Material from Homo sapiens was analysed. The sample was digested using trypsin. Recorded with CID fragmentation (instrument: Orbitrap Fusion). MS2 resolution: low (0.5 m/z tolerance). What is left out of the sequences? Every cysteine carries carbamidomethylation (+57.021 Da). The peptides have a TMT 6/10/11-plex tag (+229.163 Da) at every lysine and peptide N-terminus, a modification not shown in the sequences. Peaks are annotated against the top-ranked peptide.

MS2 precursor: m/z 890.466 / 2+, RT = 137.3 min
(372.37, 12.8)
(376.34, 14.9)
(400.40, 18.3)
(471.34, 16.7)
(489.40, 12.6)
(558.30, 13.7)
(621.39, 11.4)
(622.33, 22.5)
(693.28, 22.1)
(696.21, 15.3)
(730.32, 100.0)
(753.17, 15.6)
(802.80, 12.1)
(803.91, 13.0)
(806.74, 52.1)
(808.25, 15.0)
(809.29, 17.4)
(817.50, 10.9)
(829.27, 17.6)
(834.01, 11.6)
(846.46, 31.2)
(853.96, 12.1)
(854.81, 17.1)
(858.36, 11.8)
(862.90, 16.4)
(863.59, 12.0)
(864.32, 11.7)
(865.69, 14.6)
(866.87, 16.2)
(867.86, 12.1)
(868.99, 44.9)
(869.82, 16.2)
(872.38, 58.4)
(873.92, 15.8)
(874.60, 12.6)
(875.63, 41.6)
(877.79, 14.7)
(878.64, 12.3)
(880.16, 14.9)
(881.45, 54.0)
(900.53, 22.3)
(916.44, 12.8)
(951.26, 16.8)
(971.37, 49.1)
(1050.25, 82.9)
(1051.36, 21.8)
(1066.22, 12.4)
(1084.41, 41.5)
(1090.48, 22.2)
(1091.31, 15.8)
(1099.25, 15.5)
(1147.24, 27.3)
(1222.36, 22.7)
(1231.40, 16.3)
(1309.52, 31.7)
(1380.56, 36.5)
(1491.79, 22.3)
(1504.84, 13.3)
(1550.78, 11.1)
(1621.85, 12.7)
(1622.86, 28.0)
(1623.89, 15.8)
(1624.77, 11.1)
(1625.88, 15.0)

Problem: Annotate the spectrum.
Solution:
- 730.32: b6
- 1050.25: y9
- 881.45: precursor-H2O^2
- 971.37: b9
- 1084.41: b10
- 1380.56: y13
- 1309.52: y12
- 1222.36: y11
- 1491.79: b13
- 900.53: b8
- 1051.36: y9 iso1
- 400.40: b2
- 829.27: b7
- 809.29: y6
- 951.26: y8
- 471.34: b3
- 1231.40: b11
- 696.21: y5
- 880.16: y7
- 558.30: b4
- 372.37: a2

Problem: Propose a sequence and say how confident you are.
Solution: GLASGDVAAIFMENR
ID confidence: confident, 99%

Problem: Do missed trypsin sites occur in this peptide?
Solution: It has none.

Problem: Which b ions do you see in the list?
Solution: b2, b3, b4, b6, b7, b8, b9, b10, b11 and b13.

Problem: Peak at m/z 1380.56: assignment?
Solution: m/z 1380.56 is y13: the last 13 residues (ASGDVAAIFMENR), charge 1+.